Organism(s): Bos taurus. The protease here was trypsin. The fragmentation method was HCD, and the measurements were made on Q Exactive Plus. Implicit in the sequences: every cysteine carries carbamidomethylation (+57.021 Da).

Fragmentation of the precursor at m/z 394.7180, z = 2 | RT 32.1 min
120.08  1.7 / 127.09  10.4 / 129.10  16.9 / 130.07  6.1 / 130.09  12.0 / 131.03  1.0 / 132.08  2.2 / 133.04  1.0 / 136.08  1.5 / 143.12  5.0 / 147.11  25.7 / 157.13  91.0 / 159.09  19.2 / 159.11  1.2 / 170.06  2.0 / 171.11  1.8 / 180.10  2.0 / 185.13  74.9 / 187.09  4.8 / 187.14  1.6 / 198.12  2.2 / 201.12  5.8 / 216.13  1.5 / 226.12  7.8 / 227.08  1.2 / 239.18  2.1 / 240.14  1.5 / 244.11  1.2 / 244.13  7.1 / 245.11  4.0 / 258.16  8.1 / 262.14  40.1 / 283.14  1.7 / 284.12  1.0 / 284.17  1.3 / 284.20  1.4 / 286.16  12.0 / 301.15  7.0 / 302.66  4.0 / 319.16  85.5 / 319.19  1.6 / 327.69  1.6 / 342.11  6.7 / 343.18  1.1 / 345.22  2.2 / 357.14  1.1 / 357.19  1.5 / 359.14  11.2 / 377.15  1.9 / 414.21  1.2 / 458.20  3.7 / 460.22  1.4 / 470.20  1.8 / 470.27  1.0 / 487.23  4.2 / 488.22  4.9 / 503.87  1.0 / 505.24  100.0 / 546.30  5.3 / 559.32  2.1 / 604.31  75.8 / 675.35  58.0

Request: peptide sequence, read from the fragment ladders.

Converting the precursor at m/z 394.7180 (2+) to neutral mass gives 787.421 Da.

y series, C-terminal residue first, counted from water plus a proton (19.018):
y1 147.11: +128.09 = K
y2 262.14: +115.03 = tentatively D
y3 319.16: +57.02 = G
y4 505.24: +186.08 = W
y5 604.31: +99.07 = V
y6 675.35: +71.04 = A
Gap from the last y ion to MH+: 113.08 = L/I

b series read N-terminus first; origin at a proton (1.007):
b2 185.13: +184.12 = a gap, perhaps A + L/I
b3 284.20: +99.07 = V
b4 470.27: +186.07 = W
End of the b ladder to MH+ - H2O: 300.15 = a stretch that the mass alone does not identify

Putting the steps together: LAVWG<115.03>K. This is not a full sequence. L = Leu or Ile.

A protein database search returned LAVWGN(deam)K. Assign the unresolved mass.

N(deam) weighs 115.027, for the gap of 115.03.
Whole peptide: calculated 787.423 Da, measured 787.421.

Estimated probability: 0.99
Labelled peaks:
- y4, 505.24
- a2, 157.13
- y3, 319.16
- y5, 604.31
- b2, 185.13
- y6, 675.35
- y2, 262.14
- y1, 147.11
- Imm-W, 159.09
- y1-18, 129.10
- VW internal, 286.16
- y1-17, 130.09
- WGN(deam) internal, 359.14
- VW-28 internal, 258.16
- y2-18, 244.13
- y3-18, 301.15
- AV-28 internal, 143.12
- y4-17, 488.22
- y4-18, 487.23
- y5^2, 302.66
- y2-17, 245.11
- VWGN(deam) internal, 458.20
- AV internal, 171.11
- b3, 284.20
- AVWG internal, 414.21
- WG internal, 244.11
- VWG internal, 343.18
- b4, 470.27